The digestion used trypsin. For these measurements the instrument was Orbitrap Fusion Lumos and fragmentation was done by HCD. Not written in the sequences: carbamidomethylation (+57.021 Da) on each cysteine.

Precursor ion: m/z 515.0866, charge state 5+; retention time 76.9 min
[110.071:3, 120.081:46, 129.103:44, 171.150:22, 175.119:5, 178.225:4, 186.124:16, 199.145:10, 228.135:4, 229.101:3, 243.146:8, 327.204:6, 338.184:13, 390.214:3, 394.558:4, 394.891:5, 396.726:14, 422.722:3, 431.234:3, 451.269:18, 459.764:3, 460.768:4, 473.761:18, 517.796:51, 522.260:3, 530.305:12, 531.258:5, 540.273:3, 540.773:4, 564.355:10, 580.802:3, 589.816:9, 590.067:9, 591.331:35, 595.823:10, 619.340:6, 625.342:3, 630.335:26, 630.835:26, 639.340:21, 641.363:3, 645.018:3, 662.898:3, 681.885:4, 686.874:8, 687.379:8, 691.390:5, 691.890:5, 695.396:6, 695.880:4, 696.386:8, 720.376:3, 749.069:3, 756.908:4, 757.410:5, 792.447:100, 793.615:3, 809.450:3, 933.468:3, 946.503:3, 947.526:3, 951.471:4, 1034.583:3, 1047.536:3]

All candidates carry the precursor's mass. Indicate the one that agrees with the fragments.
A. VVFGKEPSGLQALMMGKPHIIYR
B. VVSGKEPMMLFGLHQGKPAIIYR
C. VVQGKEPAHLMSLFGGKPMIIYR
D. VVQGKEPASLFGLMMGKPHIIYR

C

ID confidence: very strong, 99%
What each peak is:
| m/z | ion |
|---|---|
| 110.07 | immonium H |
| 120.08 | immonium F |
| 171.15 | a2 |
| 175.12 | y1 |
| 186.12 | int. GK |
| 199.15 | b2 |
| 228.14 | int. VQ |
| 229.10 | int. PM |
| 243.15 | int. GGK |
| 327.20 | b3 |
| 338.18 | y2 |
| 390.21 | int. FGGK |
| 394.56 | y10 3+ |
| 394.89 | y10 3+ iso1 |
| 396.73 | y6 2+ |
| 451.27 | y3 |
| 460.77 | y7 2+ |
| 473.76 | b9 2+ |
| 517.80 | y9 2+ |
| 530.31 | b10 2+ |
| 564.36 | y4 |
| 591.33 | y10 2+ |
| 595.82 | b11 2+ |
| 630.34 | b12-H2O 2+ |
| 630.84 | b12-NH3 2+ |
| 639.34 | b12 2+ |
| 641.36 | b6 |
| 686.87 | b13-H2O 2+ |
| 687.38 | b13-H2O 2+ iso1 |
| 691.39 | y12 2+ |
| 691.89 | y12 2+ iso1 |
| 695.40 | y5 |
| 695.88 | b13 2+ |
| 749.07 | y20 3+ |
| 756.91 | y13 2+ |
| 757.41 | y13 2+ iso1 |
| 792.45 | y6 |
| 809.45 | b8 |
| 946.50 | b9 |
| 1034.58 | y9 |